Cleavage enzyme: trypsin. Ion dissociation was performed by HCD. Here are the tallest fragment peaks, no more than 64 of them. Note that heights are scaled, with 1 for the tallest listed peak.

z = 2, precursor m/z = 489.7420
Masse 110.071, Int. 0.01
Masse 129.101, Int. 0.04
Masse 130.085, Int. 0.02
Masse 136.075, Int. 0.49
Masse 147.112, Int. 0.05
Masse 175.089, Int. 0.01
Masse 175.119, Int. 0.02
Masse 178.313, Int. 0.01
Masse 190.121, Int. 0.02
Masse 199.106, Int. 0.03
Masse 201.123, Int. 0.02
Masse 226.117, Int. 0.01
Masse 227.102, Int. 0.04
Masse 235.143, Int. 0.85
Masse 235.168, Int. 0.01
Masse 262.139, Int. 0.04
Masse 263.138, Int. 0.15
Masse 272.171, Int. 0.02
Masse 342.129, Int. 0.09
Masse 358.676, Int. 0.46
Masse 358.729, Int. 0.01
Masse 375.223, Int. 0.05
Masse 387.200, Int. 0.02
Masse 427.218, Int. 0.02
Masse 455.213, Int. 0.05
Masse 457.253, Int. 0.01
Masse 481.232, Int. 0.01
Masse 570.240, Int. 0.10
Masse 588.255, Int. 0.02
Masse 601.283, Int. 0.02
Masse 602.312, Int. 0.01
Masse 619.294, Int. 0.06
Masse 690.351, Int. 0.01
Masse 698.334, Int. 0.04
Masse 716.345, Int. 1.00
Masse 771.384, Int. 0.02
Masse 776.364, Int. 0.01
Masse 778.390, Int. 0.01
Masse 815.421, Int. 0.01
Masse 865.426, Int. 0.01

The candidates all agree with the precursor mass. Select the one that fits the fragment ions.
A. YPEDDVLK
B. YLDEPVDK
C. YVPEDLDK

C.

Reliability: 99%
Ion assignments:
mz,ion
716.345,y6
235.143,a2
136.075,immonium Y
358.676,y6^2
263.138,b2
570.240,internal PEDLD
342.129,internal PED
619.294,y5
375.223,y3
455.213,internal PEDL
147.112,y1
262.139,y2
227.102,internal PE
129.101,y1-H2O
698.334,y6-H2O
199.106,internal PE-CO
130.085,y1-NH3
601.283,y5-H2O
815.421,y7
481.232,precursor-NH3^2